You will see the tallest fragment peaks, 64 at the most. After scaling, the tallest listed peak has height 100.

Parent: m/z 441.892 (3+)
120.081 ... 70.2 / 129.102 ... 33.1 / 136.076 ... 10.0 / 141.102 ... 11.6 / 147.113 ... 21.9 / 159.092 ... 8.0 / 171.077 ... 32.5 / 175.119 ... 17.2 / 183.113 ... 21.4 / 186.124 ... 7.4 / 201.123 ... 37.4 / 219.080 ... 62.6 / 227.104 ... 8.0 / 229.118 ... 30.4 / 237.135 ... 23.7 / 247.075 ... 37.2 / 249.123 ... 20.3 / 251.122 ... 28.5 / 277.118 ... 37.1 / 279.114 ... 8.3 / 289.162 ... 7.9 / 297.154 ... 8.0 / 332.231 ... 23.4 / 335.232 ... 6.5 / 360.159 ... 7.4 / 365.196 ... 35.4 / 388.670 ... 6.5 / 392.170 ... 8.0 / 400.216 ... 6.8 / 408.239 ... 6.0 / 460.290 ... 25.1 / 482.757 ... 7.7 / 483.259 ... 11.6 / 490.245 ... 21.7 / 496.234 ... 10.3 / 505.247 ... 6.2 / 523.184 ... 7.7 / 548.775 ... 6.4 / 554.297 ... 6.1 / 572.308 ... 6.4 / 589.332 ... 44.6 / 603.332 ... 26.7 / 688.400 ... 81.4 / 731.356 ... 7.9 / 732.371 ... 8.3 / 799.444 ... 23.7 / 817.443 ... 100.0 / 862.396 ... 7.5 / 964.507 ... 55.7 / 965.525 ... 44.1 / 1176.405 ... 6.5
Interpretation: IDMFEVEQGKK
How sure: near certain
Alternative assignments: none found
Mods: none | Molecular formula: C58H94N14O19S | Share of listed intensity explained: 68% | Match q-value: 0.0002 | Source protein: NADPH:adrenodoxin oxidoreductase, mitochondrial (LOC113492602, A0A7E5VCB2) | Neutral mass: 1322.654 Da
Peak identities: 120.081 immonium F; 129.102 y1-H2O; 147.113 y1; 186.124 int GK; 201.123 a2; 219.080 int DM-CO; 229.118 b2; 247.075 int DM; 249.123 int FE-CO; 251.122 int MF-CO; 277.118 int FE; 279.114 int MF; 332.231 y3; 360.159 b3; 400.216 y7-H2O++; 460.290 y4; 482.757 y8++; 523.184 int DMFE; 572.308 y5-NH3; 589.332 y5; 688.400 y6; 799.444 y7-H2O; 817.443 y7; 964.507 y8

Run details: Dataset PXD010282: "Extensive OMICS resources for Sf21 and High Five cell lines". Species listed for the study: Spodoptera frugiperda and Trichoplusia ni. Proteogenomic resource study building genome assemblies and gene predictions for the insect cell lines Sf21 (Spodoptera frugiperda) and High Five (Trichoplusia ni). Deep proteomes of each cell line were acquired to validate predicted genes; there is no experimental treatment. Sample conditions: strain: High Five; material: cells; extract: tryptic peptides, high pH reversed-phase prefractionated; method: MaxQuant Andromeda peak list, HCD FTMS. The digest was prepared with trypsin. Fragments with a clear isotope pattern were recalculated as singly charged ions.